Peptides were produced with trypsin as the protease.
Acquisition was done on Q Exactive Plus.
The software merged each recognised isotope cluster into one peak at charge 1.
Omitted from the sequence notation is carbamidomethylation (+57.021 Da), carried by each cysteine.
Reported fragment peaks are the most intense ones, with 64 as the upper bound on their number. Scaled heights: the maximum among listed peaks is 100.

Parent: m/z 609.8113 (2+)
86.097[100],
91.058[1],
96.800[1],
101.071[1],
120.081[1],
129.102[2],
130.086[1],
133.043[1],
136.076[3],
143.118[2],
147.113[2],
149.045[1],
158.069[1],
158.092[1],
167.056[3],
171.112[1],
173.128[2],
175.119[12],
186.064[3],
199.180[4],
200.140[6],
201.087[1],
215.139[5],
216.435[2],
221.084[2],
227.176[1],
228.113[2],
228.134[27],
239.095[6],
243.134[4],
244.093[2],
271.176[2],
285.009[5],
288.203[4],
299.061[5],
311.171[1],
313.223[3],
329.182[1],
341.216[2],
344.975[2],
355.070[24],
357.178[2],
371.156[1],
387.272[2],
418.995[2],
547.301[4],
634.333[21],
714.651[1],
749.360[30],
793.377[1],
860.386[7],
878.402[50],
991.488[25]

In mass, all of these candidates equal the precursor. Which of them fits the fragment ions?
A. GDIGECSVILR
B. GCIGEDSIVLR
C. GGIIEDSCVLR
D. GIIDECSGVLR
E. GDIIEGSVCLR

Choice C (GGIIEDSCVLR).

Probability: 0.99
Assignments:
- 86.097: immonium L/I
- 133.043: immonium C(cam)
- 143.118: int. GI-CO
- 158.092: y1-NH3
- 171.112: int. GI
- 175.119: y1
- 199.180: int. II-CO
- 200.140: a3
- 215.139: int. IE-CO
- 227.176: int. II
- 228.134: b3
- 243.134: int. IE
- 271.176: y2-NH3
- 288.203: y2
- 313.223: a4
- 341.216: b4
- 387.272: y3
- 547.301: y4
- 634.333: y5
- 749.360: y6
- 860.386: y7-H2O
- 878.402: y7
- 991.488: y8